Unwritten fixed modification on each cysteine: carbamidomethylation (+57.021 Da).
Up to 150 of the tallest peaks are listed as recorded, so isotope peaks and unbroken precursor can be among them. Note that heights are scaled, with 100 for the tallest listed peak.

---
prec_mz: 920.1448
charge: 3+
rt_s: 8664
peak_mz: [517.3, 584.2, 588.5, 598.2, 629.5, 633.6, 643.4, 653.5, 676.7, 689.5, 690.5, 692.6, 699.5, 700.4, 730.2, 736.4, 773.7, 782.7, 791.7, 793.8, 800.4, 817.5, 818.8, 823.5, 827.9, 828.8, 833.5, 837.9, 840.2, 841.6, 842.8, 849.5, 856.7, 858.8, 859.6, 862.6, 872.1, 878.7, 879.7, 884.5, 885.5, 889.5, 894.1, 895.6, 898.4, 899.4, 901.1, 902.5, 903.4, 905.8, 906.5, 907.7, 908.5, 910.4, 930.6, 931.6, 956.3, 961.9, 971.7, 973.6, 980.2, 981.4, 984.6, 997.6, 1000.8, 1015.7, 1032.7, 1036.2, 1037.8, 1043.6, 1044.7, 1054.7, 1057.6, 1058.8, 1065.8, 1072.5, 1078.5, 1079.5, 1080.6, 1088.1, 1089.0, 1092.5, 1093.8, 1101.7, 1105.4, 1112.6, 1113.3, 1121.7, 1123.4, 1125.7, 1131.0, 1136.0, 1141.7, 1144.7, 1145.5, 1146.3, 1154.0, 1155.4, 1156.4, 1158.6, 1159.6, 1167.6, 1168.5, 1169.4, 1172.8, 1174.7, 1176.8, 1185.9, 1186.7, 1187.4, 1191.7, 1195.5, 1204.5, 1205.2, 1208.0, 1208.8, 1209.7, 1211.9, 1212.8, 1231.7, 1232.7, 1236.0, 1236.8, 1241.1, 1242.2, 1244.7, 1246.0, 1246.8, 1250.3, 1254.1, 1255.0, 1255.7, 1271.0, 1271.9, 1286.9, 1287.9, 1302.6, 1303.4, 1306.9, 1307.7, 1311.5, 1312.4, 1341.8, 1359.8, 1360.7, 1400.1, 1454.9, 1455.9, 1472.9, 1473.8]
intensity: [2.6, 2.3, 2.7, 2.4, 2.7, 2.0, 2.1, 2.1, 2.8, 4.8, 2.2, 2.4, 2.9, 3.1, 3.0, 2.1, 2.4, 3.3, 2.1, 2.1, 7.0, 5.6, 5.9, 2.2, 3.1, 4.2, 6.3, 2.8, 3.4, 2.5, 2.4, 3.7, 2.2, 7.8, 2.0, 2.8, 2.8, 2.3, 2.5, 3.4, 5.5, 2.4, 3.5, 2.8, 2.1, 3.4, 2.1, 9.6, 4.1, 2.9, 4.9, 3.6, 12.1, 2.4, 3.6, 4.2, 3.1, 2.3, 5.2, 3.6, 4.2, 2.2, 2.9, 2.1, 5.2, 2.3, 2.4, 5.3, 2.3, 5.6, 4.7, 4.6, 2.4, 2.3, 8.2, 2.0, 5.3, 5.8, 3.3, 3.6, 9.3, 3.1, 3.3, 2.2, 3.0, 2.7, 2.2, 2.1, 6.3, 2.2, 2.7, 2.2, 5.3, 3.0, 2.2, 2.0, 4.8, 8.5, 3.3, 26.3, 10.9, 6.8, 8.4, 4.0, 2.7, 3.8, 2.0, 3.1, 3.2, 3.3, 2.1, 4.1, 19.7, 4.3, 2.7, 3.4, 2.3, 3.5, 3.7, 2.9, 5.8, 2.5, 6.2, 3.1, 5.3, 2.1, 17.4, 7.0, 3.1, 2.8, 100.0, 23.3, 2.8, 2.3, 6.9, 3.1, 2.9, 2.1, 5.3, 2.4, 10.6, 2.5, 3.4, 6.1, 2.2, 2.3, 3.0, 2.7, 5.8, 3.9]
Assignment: HLTTMSELSTEEIKDLLQTAQELK - very high
PTMs: none | Error: +0.7 ppm | Cleavages seen: 11 of 23 | Protein: Aspartate carbamoyltransferase catalytic subunit (pyrB, P05654) | Organism: Bacillus subtilis | Precursor neutral mass: 2757.413 Da | Residues whose order the peaks leave open: T4-T10, D15-L16, A20-K24
Assignments:
y5 588.5
y6 689.5
y6 iso1 690.5
y7 817.5
y8 930.6
b10 1101.7
y10 1158.6
y10 iso1 1159.6
y21++ 1204.5
y22-H2O++ 1246.0
y22++ 1255.0
y11 1286.9
y11 iso1 1287.9
y23++ 1311.5
b12 1359.8
b12 iso1 1360.7
b13 1472.9
b13 iso1 1473.8

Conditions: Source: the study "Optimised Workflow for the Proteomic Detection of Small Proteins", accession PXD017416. The sample comes from Bacillus subtilis subsp. subtilis str. 168. Sample conditions: strain: 168 trp+; material: cells; extract: trypsin digest; method: LTQ Orbitrap Elite, CID. Proteins were subjected to digestion with trypsin. MS/MS fragmentation: CID. Fragment tolerance: 0.5 m/z.